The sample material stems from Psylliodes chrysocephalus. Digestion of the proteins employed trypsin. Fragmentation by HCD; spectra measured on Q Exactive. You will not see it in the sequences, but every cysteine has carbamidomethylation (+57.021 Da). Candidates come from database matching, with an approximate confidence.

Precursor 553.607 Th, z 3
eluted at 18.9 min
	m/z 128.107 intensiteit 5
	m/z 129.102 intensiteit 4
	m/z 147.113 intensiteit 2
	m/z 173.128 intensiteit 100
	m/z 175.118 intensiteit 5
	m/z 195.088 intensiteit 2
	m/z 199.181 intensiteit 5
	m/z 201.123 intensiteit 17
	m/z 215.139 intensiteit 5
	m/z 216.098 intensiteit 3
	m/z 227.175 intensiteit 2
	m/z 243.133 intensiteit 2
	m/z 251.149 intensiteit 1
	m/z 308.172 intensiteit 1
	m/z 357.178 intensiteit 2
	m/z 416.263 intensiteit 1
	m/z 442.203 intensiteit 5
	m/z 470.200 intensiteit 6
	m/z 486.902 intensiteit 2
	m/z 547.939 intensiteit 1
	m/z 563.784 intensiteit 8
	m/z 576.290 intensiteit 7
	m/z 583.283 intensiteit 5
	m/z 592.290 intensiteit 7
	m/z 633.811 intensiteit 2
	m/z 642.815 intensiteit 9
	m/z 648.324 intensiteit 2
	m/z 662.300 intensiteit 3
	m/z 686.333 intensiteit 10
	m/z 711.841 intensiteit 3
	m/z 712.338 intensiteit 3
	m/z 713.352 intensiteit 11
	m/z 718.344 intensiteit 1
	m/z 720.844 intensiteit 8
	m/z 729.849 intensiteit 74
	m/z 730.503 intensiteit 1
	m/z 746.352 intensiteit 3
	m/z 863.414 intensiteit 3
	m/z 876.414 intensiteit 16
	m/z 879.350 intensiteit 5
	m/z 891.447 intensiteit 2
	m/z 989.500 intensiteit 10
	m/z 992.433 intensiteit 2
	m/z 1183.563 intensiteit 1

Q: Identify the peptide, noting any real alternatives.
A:
1. SISSTGHLYHCQIR (very high, 99%)

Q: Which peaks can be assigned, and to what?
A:
173.128	a2
175.118	y1
195.088	int(GH)
201.123	b2
251.149	int(HL)
308.172	int(GHL)
357.178	y5^2
416.263	y3
486.902	y12^3
547.939	parent-17^3
563.784	y8^2
576.290	y4
592.290	y9^2
633.811	y10-18^2
642.815	y10^2
686.333	y11^2
713.352	y5
720.844	y12-18^2
729.849	y12^2
876.414	y6
989.500	y7
1183.563	y9